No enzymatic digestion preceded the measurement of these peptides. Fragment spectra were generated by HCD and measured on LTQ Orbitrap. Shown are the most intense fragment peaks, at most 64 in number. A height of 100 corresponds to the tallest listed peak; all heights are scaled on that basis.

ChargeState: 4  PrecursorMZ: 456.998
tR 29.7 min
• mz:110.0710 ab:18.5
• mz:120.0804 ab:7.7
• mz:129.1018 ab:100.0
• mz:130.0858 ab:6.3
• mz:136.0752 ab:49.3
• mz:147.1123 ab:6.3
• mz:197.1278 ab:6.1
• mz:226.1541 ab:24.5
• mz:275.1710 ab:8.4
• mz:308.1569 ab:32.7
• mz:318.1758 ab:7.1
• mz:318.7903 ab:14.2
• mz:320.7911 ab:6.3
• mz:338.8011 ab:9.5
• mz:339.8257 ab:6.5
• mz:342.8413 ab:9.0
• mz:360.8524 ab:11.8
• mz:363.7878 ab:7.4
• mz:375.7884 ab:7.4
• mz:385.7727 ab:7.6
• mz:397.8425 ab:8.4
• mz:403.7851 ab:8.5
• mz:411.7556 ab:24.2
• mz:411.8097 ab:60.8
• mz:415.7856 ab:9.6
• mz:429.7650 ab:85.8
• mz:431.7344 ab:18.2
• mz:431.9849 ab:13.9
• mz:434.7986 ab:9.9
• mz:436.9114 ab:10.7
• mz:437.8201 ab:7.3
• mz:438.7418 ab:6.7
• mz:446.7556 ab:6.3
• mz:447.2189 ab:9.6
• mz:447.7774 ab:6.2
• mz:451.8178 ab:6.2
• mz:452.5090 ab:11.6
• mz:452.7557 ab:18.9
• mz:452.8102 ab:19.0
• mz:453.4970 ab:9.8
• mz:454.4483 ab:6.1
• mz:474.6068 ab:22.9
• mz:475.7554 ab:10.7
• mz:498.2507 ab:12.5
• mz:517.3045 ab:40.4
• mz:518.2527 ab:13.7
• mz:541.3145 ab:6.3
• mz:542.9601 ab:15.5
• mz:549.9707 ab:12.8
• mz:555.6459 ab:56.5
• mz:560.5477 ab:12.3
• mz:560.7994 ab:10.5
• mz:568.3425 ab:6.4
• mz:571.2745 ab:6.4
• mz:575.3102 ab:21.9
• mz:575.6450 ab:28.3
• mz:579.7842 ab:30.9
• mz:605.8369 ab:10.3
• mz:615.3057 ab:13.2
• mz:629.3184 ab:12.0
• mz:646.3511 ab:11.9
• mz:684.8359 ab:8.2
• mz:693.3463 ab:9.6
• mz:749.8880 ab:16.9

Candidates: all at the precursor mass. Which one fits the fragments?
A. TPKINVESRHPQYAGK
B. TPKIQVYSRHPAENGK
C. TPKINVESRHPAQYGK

B - TPKIQVYSRHPAENGK. Matching the b and y ions to the spectrum gives 6 for A, 15 for B and 5 for C.

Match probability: 99%
Ions assigned: 110.0710 H immonium; 129.1018 y1-H2O+; 130.0858 y1-NH3+; 136.0752 Y immonium; 147.1123 y1+; 308.1569 y6++; 318.1758 y3+; 431.7344 y15++++; 431.9849 y15++++ M+1; 447.2189 y4+; 498.2507 y9++; 518.2527 y5+; 542.9601 y14+++; 568.3425 b5+; 571.2745 y10-NH3++; 575.3102 y15+++; 575.6450 y15+++ M+1; 579.7842 y10++; 605.8369 b10++; 615.3057 y6+; 629.3184 y11++; 684.8359 y12-NH3++; 693.3463 y12++; 749.8880 y13++